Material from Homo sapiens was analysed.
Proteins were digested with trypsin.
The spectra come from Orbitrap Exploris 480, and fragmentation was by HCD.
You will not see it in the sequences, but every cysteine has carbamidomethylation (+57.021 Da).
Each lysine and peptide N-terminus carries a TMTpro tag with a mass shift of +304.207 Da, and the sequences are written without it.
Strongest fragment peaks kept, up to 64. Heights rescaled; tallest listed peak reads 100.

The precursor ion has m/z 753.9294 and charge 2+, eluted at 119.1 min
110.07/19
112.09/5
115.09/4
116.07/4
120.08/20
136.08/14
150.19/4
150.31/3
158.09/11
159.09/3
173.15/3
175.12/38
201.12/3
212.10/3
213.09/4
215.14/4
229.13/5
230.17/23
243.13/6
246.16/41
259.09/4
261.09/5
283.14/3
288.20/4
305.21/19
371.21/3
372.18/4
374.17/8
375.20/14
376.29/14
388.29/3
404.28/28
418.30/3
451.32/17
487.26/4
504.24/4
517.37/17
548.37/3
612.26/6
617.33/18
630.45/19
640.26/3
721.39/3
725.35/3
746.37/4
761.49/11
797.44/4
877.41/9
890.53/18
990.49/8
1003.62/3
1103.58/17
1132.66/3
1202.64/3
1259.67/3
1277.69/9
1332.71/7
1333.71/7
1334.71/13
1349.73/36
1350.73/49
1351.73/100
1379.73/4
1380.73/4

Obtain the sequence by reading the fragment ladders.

Converting the precursor at m/z 753.9294 (2+) to neutral mass gives 1505.844 Da.

y series | from C-terminus | start H2O + H+ (19.018):
y1 175.12: +156.10 = R
y2 246.16: +71.04 = A
y3 375.20: +129.04 = E
y4 504.24: +129.04 = E
y5 617.33: +113.09 = L/I
y6 746.37: +129.04 = E
y7 877.41: +131.04 = M
y8 990.49: +113.08 = L/I
y9 1103.58: +113.09 = L/I
Step from the final y ion to the whole peptide (MH+): 403.27 = V with the terminal +304.21

b ladder as read from the N-terminus, with a proton (1.007) as the base:
b1 404.28: +403.27 = V with the terminal +304.21
b2 517.37: +113.09 = L/I
b3 630.45: +113.08 = L/I
b4 761.49: +131.04 = M
b5 890.53: +129.04 = E
b6 1003.62: +113.09 = L/I
b7 1132.66: +129.04 = E
Last b -> MH+ - H2O (whole peptide): 356.18 = a gap, not read here

It matches VLLMELEEAR, which is 1505.845 Da by calculation. The ladders do not distinguish L from I.

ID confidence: firm, 99%
Peak identities: 112.09 -> immonium R-NH3; 158.09 -> y1-NH3; 175.12 -> y1; 229.13 -> y2-NH3; 246.16 -> y2; 305.21 -> tag ion; 372.18 -> ELE internal; 374.17 -> LME internal; 375.20 -> y3; 376.29 -> a1; 404.28 -> b1; 487.26 -> LLME internal; 504.24 -> y4; 517.37 -> b2; 617.33 -> y5; 630.45 -> b3; 746.37 -> y6; 761.49 -> b4; 877.41 -> y7; 890.53 -> b5; 990.49 -> y8; 1003.62 -> b6; 1103.58 -> y9; 1132.66 -> b7